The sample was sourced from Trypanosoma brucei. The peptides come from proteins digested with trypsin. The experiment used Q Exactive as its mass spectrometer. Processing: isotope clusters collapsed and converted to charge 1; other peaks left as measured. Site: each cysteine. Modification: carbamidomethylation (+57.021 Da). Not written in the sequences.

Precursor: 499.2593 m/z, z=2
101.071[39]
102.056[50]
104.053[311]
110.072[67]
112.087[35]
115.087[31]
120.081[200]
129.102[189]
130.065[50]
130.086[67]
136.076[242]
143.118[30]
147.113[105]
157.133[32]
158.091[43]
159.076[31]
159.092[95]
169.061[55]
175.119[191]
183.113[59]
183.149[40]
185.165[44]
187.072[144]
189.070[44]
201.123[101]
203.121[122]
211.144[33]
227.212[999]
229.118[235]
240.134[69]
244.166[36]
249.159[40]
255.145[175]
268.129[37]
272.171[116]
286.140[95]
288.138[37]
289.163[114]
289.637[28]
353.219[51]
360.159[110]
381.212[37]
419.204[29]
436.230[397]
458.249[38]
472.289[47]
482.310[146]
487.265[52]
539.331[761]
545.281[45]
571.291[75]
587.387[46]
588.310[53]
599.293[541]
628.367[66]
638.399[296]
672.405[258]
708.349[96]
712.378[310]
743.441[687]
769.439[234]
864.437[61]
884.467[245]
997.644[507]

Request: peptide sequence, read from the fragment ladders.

The uncharged mass of the precursor at m/z 499.2593 (2+) is 996.504 Da.

The y series goes from the C-terminus, and its starting value is water plus a proton (19.018):
y1 175.119: +156.101 = R
y ion 289.163: +114.044 = maybe N, or G + G
y ion 436.230: +147.067 = F
y ion 599.293: +163.063 = Y
y ion 712.378: +113.085 = L/I
From the last y ion to the whole peptide (MH+): 285.13 = possibly E + R, or V + W

We read the b series from the N-terminus, starting from a proton (1.007):
b ion 187.072: +186.065 = possibly W, or A + D, or E + G
b ion 286.140: +99.068 = V

Sequence with mass gaps: <186.065>VLYF<114.044>R. Mass does not tell L from I, so L stands for either.

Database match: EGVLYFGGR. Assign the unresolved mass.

Gap 186.065 -> EG (186.064)
Gap 114.044 -> GG (114.043)
Calculated mass 996.503 Da; observed 996.504 Da.

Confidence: firm, 99%
Peak identities: 102.056 -> a1, 112.087 -> immonium R-17, 120.081 -> immonium F, 136.076 -> immonium Y, 158.091 -> y1-17, 159.076 -> a2, 169.061 -> b2-18, 175.119 -> y1, 187.072 -> b2, 268.129 -> b3-18, 286.140 -> b3, 289.163 -> y3, 381.212 -> b4-18, 419.204 -> y4-17, 436.230 -> y4, 599.293 -> y5, 712.378 -> y6